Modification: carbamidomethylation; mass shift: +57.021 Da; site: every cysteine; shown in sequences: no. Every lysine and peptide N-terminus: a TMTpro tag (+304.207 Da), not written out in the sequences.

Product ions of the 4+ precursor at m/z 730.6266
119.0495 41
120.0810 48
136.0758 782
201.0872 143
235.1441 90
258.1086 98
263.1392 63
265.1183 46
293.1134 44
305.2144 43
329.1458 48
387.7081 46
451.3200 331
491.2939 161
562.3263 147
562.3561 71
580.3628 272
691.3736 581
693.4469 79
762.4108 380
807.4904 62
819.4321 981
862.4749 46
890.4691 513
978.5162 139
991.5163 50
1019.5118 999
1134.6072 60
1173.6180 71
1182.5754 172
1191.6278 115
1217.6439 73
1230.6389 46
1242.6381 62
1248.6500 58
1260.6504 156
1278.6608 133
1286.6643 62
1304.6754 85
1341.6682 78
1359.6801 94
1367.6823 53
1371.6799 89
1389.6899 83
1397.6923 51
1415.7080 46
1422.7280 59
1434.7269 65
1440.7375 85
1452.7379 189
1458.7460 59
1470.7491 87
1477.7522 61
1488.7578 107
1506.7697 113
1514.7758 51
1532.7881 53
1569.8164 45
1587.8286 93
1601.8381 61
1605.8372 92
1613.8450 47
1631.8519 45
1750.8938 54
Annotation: -
Peptide matches: unknown

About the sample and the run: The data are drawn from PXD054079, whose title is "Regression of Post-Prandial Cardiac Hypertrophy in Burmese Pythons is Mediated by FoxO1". Sample from Python bivittatus. Sample details: material: heart ventricle tissue; mixed: pooled feeding timepoints (TMT multiplex). Proteins were cut into peptides with trypsin. The experiment used Q Exactive HF-X as its mass spectrometer. Multiply charged fragments may be listed at their singly charged m/z, since the data were charge-deconvoluted.